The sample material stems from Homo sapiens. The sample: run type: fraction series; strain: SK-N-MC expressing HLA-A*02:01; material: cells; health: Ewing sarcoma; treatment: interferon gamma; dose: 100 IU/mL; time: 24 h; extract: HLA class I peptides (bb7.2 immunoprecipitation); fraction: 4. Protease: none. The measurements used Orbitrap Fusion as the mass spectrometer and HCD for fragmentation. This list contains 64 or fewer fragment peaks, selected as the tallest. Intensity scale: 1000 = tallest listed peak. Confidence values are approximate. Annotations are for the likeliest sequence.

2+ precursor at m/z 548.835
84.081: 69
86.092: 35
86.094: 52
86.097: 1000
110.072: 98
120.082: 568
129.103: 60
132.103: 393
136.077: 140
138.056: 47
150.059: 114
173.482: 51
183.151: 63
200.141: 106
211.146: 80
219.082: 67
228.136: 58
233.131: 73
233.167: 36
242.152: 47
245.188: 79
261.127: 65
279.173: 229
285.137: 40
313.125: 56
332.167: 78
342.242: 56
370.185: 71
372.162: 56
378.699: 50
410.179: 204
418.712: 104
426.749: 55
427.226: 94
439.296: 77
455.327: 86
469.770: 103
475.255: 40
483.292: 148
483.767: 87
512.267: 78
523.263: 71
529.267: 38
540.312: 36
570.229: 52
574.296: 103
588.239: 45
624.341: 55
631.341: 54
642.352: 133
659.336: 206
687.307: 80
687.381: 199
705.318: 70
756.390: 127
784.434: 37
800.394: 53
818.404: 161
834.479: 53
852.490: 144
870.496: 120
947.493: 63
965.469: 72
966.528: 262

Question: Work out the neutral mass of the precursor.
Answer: (m/z − 1.00728) × 2 = 1095.655 Da.

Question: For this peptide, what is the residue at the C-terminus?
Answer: Leucine or isoleucine, written L/I.

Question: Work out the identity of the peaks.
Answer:
* 132.10 = y1 +L
* 245.19 = y2 +I
* 455.33 = y4 +PL
* 242.15 = b2 +IQ
* 529.27 = b5 +AES
* 642.35 = b6 +I
* 852.49 = b8 +PL
* 624.34 = b6-18
* 834.48 = b8-18
* 427.23 = internal ESIP
* 86.10 = immonium L/I

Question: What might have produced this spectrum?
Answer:
  IQAESIPLIL [90%]
  LAKEAELPLL [5%]
The fragments do not clearly separate these candidates.
Likely interfering peptide: AM(+15.99)LLEIPYM, 2+, precursor 548.78. Ions: y1 150.06, b2 219.08, y2 313.13, b3 332.17, y3 410.18, y4 523.26, b5 574.30, b6 687.38, b7 784.43, b8 947.49